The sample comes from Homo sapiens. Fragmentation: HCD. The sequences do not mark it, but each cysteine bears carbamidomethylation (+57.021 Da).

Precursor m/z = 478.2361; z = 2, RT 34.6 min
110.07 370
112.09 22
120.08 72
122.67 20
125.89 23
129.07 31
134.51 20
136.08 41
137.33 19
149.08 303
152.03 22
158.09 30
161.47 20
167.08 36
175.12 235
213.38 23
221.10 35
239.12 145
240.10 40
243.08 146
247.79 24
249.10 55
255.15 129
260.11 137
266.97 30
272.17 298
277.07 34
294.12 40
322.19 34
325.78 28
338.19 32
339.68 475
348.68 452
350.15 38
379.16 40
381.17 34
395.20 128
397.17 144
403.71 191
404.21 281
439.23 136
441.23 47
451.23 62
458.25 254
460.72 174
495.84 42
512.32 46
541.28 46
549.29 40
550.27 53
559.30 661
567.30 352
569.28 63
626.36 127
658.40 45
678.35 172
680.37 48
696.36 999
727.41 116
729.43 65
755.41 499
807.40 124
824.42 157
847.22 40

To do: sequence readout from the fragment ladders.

Precursor neutral mass is 954.458 Da (m/z 478.2361, charge state 2+).

y ladder, starting at 19.018 for water plus a proton, read from the C-terminus:
y1 175.12: +156.10 = R
y2 272.17: +97.05 = P
y3 458.25: +186.08 = W
y4 559.30: +101.05 = T
y5 696.36: +137.06 = H
y6 824.42: +128.06 = Q
MH+ minus the last y ion: 131.04 = M

b series (read from the N-terminus; start 1.007, a proton):
b2 260.11: +259.10 = a gap that may be C(+57.02) + V, or M + Q (this step gives no order)
b3 397.17: +137.06 = H

Spectrum assigned to MQHTWPR (calc. 954.449 Da).

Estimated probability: 99%
Assigned peaks: immonium H at 110.07, immonium R-NH3 at 112.09, y1-NH3 at 158.09, y1 at 175.12, int. HT-H2O at 221.10, int. HT at 239.12, b2-NH3 at 243.08, y2-NH3 at 255.15, b2 at 260.11, y2 at 272.17, y5-H2O^2 at 339.68, y5^2 at 348.68, b3-H2O at 379.16, b3 at 397.17, y6-H2O^2 at 403.71, y6-NH3^2 at 404.21, y3-NH3 at 441.23, y3 at 458.25, y4 at 559.30, y5-H2O at 678.35, y5 at 696.36, y6-NH3 at 807.40, y6 at 824.42